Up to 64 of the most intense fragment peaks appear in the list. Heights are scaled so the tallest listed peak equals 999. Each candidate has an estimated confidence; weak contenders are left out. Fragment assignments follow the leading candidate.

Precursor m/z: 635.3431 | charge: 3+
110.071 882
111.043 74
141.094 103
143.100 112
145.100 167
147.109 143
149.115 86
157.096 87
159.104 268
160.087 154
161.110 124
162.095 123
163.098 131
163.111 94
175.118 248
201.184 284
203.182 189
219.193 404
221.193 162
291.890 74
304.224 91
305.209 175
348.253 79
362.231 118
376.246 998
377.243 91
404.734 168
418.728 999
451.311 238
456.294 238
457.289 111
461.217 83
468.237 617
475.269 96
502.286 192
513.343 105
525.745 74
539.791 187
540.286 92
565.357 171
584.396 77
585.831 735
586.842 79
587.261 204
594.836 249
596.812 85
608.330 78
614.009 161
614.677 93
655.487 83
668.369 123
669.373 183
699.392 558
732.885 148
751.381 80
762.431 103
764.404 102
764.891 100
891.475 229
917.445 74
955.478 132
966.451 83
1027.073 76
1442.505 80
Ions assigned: 451.311 = y1, 565.357 = y2, 955.478 = y5, 764.891 = y10(2+), 376.246 = b1, 699.392 = b4, 418.728 = b5(2+), 475.269 = b6(2+), 539.791 = b7(2+), 596.812 = b8(2+), 762.431 = y4-CH4SO, 891.475 = y5-CH4SO, 732.885 = y10-CH4SO(2+), 348.253 = a1, 614.009 = prec-CH4SO(3+), 110.071 = imm. H, 305.209 = whole tag
Proposed sequence: (+304.21)-APPEHIENM(+15.99)NK(+304.21)
How sure: firm
PTMs: an iTRAQ 8-plex tag on the N-terminus, oxidation on M9 and an iTRAQ 8-plex tag on K11
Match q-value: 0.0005
Source protein: Annexin (PTTT1_LOCUS43876, A0A8J9TVY7)
Residues: 211-221
Taxon: Phaeodactylum tricornutum
Precursor neutral mass: 1903.007 Da

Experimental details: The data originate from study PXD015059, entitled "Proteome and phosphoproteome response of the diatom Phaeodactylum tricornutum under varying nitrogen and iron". The sample is from Phaeodactylum tricornutum. Sample details: material: cells. Proteins were proteolysed with trypsin. Instrument = LTQ Orbitrap Velos.